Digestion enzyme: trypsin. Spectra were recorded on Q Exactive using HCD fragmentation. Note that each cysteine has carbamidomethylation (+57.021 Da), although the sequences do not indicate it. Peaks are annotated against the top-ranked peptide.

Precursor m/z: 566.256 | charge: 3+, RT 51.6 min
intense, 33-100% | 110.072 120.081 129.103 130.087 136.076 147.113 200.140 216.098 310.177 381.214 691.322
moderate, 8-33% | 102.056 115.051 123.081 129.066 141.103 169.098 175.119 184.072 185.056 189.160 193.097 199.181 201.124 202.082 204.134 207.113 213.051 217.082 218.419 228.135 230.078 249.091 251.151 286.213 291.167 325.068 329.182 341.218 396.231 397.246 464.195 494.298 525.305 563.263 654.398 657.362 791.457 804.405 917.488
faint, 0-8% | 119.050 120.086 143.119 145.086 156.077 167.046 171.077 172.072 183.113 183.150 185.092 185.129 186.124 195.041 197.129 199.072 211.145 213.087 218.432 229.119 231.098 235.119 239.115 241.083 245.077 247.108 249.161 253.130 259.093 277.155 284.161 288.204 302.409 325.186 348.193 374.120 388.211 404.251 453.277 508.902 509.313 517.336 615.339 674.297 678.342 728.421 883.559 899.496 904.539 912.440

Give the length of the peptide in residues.
12 residues long.

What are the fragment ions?
m/z 147.113: y1 +K
m/z 310.177: y2 +Y
m/z 381.214: y3 +A
m/z 494.298: y4 +L
m/z 657.362: y5 +Y
m/z 329.182: y5++
m/z 899.496: y6 +K[GG]
m/z 230.078: b2 +ND
m/z 129.103: y1-H2O
m/z 130.087: y1-NH3
m/z 213.051: b2-NH3
m/z 202.082: a2
m/z 348.193: internal YLA
m/z 374.120: internal DEE
m/z 102.056: immonium E
m/z 136.076: immonium Y

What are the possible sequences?
NDEEYM[Oxidation]K[GG]YLAYK, 99%
Probable second peptide in the scan: NLLHHILSGK (2+), giving y2 204.134, b2 228.135, y3 291.167, b3 341.218, y4 404.251, y5 517.336, b5 615.339, y6 654.398, b6 728.421, y7 791.457, y8 904.539